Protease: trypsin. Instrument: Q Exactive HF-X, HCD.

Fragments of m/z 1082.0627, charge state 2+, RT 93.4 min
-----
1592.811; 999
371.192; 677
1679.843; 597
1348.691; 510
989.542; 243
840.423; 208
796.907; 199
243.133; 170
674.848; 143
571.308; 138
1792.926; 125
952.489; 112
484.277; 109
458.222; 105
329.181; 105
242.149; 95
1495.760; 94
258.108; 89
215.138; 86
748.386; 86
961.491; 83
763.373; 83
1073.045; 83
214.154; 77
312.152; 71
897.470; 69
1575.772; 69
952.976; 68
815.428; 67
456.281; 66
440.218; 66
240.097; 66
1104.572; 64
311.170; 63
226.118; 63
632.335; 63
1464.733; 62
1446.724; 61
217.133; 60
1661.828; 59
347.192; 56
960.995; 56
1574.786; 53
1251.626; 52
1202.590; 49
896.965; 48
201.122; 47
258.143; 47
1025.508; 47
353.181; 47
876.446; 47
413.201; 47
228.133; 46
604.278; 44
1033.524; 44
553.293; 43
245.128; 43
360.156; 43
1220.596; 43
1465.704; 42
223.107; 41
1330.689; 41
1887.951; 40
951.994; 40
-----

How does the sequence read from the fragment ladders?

The 2+ precursor at m/z 1082.0627 corresponds to a neutral mass of 2162.111 Da.

The y ladder begins at 19.018 (water plus a proton) and is read from the C-terminus:
y? 347.192: +328.174 = a stretch that the mass alone does not identify
y? 632.335: +285.143 = tentatively E + R, or V + W, order unknown
y? 763.373: +131.038 = M
y? 989.542: +226.169 = a gap consistent with L/I + L/I
y? 1104.572: +115.030 = D
y? 1251.626: +147.054 = F
y? 1348.691: +97.065 = P
y? 1495.760: +147.069 = F
y? 1592.811: +97.051 = P
y? 1679.843: +87.032 = S
y? 1792.926: +113.083 = L/I
MH+ exceeds the last y ion by 370.19, corresponding to a stretch that the mass alone does not identify

b series from the N-terminal end, starting value H+ (1.007):
b2 243.133: +242.126 = tentatively E + L/I, or K + N, order unknown
b3 371.192: +128.059 = Q
b4 484.277: +113.085 = L/I
b5 571.308: +87.031 = S
b7 815.428: +244.120 = tentatively F + P, or L/I + M, order unknown
b? 1887.951: +1072.523 = a stretch that the mass alone does not identify
From the final b ion to the whole peptide (MH+ minus water): 257.16 = tentatively E + K, or R + T, order unknown

b 1887.951 plus y 347.192 differs from the neutral mass plus two protons by 71.02 = A

So far the sequence reads (242.126 Da)QLSPFPFD(226.169 Da)M(285.143 Da)A(257.16 Da), with masses in place of the unread parts. I and L are not distinguished.

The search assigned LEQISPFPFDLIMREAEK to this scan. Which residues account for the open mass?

- LE: calculated 242.127, observed 242.126
- LI: calculated 226.168, observed 226.169
- RE: calculated 285.144, observed 285.143
- EK: calculated 257.138, observed 257.16
The whole peptide comes to 2162.108 Da, against 2162.111 measured.

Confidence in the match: almost certain
Interpreted peaks: 347.192 y3, 632.335 y5, 763.373 y6, 989.542 y8, 1104.572 y9, 1251.626 y10, 1348.691 y11, 674.848 y11++, 1495.760 y12, 748.386 y12++, 1592.811 y13, 796.907 y13++, 1679.843 y14, 840.423 y14++, 1792.926 y15, 896.965 y15++, 960.995 y16++, 1025.508 y17++, 243.133 b2, 371.192 b3, 484.277 b4, 571.308 b5, 815.428 b7, 1887.951 b16, 258.143 y2-H2O, 329.181 y3-H2O, 458.222 y4-H2O, 1330.689 y11-H2O, 1574.786 y13-H2O, 1575.772 y13-NH3, 1661.828 y14-H2O, 951.994 y16-H2O++, 952.489 y16-NH3++, 353.181 b3-H2O, 553.293 b5-H2O, 215.138 a2, 456.281 a4, 1073.045 p-H2O++, 201.122 int IS, 214.154 int QI-CO, 217.133 int PF-CO, 240.097 int EQ-H2O, 242.149 int QI, 245.128 int PF, 258.108 int EQ, 360.156 int PFD, 604.278 int PFPFD, 897.470 y15++ iso1, 961.491 y16++ iso1